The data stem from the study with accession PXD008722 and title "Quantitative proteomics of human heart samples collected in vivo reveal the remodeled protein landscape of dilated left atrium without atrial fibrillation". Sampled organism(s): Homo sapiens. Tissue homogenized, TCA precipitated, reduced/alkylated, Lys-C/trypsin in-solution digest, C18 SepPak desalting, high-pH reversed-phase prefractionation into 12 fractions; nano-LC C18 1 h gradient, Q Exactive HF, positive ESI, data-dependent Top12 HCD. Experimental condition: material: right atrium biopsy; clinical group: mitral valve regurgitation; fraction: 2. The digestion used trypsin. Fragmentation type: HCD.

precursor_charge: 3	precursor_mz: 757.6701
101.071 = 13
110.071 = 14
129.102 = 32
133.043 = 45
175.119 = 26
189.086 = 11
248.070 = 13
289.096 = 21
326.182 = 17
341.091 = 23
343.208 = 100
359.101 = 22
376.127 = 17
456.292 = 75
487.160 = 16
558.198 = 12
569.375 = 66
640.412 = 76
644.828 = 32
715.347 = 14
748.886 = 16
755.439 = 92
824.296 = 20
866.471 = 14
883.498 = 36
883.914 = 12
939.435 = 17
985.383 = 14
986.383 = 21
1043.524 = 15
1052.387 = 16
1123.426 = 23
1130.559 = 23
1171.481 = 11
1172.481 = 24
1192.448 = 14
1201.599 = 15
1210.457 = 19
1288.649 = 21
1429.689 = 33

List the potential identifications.
1. ESC(cam)QAEHPMASC(cam)QDALLPAR | confident, 99%

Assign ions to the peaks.
101.07 imm(Q); 110.07 imm(H); 133.04 imm(C(cam)); 175.12 y1; 189.09 a2; 248.07 int(SC(cam)); 289.10 int(C(cam)Q); 326.18 y3-NH3; 343.21 y3; 359.10 b3-H2O; 376.13 int(SC(cam)Q); 456.29 y4; 487.16 b4-H2O; 558.20 b5-H2O; 569.38 y5; 640.41 y6; 715.35 y13 2+; 755.44 y7; 824.30 b7-H2O; 866.47 y8-NH3; 883.50 y8; 883.91 y16 2+; 939.44 y17-NH3 2+; 1043.52 y9; 1052.39 b9-H2O; 1123.43 b10-H2O; 1130.56 y10; 1201.60 y11; 1210.46 b11-H2O; 1429.69 y13

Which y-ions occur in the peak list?
y1, y3, y4, y5, y6, y7, y8, y9, y10, y11, y13 and y16.

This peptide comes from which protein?
Transforming acidic coiled-coil-containing protein 2 (TACC2, O95359), residues 1179 to 1198.